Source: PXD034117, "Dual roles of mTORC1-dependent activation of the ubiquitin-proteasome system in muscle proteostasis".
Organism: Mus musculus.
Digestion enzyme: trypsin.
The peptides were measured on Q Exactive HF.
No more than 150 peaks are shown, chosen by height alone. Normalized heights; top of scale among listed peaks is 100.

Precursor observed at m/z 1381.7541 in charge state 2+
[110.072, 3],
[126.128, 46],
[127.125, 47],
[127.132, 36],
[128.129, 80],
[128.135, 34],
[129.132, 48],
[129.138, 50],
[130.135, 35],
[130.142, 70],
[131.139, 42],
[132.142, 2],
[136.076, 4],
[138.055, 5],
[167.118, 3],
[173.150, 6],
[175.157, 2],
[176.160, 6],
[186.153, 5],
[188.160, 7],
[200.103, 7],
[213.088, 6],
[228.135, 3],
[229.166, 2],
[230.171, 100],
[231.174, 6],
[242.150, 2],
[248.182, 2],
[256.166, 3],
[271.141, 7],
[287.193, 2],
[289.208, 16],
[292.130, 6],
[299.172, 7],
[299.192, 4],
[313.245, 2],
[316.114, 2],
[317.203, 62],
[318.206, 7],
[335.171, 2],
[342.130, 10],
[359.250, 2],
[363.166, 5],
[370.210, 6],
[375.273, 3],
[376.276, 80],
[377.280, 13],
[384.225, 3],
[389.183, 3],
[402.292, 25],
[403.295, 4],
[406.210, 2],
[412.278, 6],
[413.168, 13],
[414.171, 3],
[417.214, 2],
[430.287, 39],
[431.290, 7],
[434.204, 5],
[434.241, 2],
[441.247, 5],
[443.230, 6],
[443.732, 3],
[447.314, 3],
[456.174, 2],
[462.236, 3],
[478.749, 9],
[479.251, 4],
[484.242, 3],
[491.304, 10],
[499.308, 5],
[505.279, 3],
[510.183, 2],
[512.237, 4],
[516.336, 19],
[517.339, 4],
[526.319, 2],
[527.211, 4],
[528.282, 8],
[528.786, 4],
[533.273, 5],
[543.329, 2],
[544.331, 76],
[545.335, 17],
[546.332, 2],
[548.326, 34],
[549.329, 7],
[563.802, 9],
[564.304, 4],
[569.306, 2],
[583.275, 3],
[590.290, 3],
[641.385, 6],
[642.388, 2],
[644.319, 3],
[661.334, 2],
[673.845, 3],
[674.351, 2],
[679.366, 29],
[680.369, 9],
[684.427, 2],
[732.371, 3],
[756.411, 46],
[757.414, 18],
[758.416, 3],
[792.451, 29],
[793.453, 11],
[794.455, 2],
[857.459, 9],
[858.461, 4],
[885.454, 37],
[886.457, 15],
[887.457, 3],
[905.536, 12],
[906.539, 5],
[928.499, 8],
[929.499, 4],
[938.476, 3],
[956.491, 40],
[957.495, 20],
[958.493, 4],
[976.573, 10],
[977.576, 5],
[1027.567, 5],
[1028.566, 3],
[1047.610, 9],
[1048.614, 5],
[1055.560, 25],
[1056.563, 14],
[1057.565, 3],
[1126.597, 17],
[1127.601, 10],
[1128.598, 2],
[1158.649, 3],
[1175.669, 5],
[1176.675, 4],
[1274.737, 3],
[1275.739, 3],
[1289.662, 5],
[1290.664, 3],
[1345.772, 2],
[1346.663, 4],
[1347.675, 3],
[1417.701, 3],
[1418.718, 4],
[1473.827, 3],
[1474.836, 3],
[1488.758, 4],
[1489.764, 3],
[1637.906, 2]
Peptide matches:
1. (tmt)-SINPDEAVAYGAAVQAAILMGDK(tmt) (high, 99%)
Modifications: a TMT 6/10/11-plex tag on the N-terminus and a TMT 6/10/11-plex tag on K23
Calculated monoisotopic mass: 2761.4726 Da
Precursor mass error: +7.6 ppm
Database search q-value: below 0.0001
Neutral mass: 2761.494 Da
Order not fixed by the main ion series: G11-A12
Peak identities: 376.28 y1, 491.30 y2, 548.33 y3, 679.37 y4, 792.45 y5, 905.54 y6, 976.57 y7, 1047.61 y8, 1175.67 y9, 1274.74 y10, 1345.77 y11, 1473.83 y13, 317.20 b1, 430.29 b2, 544.33 b3, 641.39 b4, 756.41 b5, 885.45 b6, 956.49 b7, 1055.56 b8, 1126.60 b9, 1289.66 b10, 1488.76 b13, 359.25 y1-NH3, 1158.65 y9-NH3, 412.28 b2-H2O, 526.32 b3-H2O, 938.48 b7-H2O, 289.21 a1, 402.29 a2, 516.34 a3, 857.46 a6, 928.50 a7, 1027.57 a8, 200.10 int QA, 213.09 int PD, 228.14 int IN, 242.15 int AVA, 256.17 int AAI, 271.14 int QAA, 292.13 int AYG, 299.17 int AVQ, 316.11 int DEA, 342.13 int PDE, 363.17 int AYGA, 370.21 int AAVQ, 384.23 int QAAI, 413.17 int PDEA, 456.17 int NPDE, 512.24 int PDEAV, 583.28 int PDEAVA, 136.08 imm. Y, 230.17 tag ion, 126.13 tag reporter, 127.13 tag reporter, 127.13 tag reporter, 128.13 tag reporter, 128.14 tag reporter, 129.13 tag reporter, 129.14 tag reporter, 130.14 tag reporter, 130.14 tag reporter, 131.14 tag reporter, 132.14 tag reporter 13C, 231.17 tag ion 13C, 318.21 b1 13C, 377.28 y1 13C, 403.30 a2 13C, 414.17 int PDEA 13C, 431.29 b2 13C, 517.34 a3 13C, 545.34 b3 13C, 549.33 y3 13C, 642.39 b4 13C, 680.37 y4 13C, 757.41 b5 13C, 758.42 b5 13C2, 793.45 y5 13C, 794.46 y5 13C2, 858.46 a6 13C, 886.46 b6 13C, 887.46 b6 13C2, 906.54 y6 13C, 929.50 a7 13C, 957.50 b7 13C, 958.49 b7 13C2, 977.58 y7 13C, 1028.57 a8 13C, 1048.61 y8 13C, 1056.56 b8 13C, 1057.57 b8 13C2, 1127.60 b9 13C, 1128.60 b9 13C2, 1176.68 y9 13C, 1275.74 y10 13C, 1290.66 b10 13C, 1474.84 y13 13C, 1489.76 b13 13C